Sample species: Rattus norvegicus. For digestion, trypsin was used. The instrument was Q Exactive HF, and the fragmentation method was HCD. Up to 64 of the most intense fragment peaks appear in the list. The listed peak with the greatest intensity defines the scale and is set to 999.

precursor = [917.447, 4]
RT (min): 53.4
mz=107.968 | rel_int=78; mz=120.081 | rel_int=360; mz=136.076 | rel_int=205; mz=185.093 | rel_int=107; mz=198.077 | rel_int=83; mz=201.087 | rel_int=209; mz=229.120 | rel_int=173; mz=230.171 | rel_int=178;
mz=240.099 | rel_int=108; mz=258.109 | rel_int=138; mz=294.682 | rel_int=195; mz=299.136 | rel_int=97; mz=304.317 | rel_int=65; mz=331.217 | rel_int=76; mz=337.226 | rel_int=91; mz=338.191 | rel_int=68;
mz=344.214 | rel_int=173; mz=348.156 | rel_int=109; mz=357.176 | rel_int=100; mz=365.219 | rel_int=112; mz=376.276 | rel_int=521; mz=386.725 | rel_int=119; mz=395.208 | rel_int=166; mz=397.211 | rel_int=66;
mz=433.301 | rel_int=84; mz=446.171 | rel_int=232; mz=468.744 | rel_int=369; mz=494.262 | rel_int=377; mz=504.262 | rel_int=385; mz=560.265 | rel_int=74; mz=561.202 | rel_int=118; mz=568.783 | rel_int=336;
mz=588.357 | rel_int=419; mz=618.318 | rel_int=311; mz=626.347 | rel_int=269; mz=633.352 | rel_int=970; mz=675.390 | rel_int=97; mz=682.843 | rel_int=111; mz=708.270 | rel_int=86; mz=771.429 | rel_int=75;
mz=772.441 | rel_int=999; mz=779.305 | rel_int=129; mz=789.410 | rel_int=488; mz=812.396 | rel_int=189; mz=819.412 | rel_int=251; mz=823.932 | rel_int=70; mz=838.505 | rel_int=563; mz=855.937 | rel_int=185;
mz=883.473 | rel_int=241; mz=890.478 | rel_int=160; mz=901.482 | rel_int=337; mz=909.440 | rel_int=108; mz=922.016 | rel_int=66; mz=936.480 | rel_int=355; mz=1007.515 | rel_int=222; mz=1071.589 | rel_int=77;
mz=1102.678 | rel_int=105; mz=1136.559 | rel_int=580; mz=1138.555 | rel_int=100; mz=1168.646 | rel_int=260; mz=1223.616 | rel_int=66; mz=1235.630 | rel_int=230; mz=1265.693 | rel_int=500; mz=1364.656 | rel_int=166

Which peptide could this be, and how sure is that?
[+229.1629]-NPANYFAEVEQMAFDPSNM[+15.9949]PPGIEPSPDK[+229.1629] - fairly high; else [+229.1629]-NPANYFAEVEQM[+15.9949]AFDPSNMPPGIEPSPDK[+229.1629] - very low
Localization is not certain.

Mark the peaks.
772.441: y5, 633.352: y10++, 1136.559: b8, 376.276: y1, 1265.693: y10, 789.410: b5, 588.357: y3, 494.262: PPGIE internal, 120.081: imm. F, 936.480: b6, 901.482: y6, 626.347: b4, 1168.646: y9, 883.473: y6-H2O, 446.171: PSNM[+15.9949] internal, 1235.630: b9, 1007.515: b7, 201.087: AE internal, 136.076: imm. Y, 294.682: y3++, 855.937: y14++, 230.171: cleaved tag, 229.120: EV internal, 344.214: b1, 258.109: EQ internal, 386.725: y5++, 365.219: PPGI internal, 348.156: FAE internal, 240.099: EQ-H2O internal, 185.093: PS internal, 357.176: VEQ internal, 299.136: PSN internal, 675.390: y4, 1071.589: y8, 823.932: y14-CH4SO++, 397.211: PGIE internal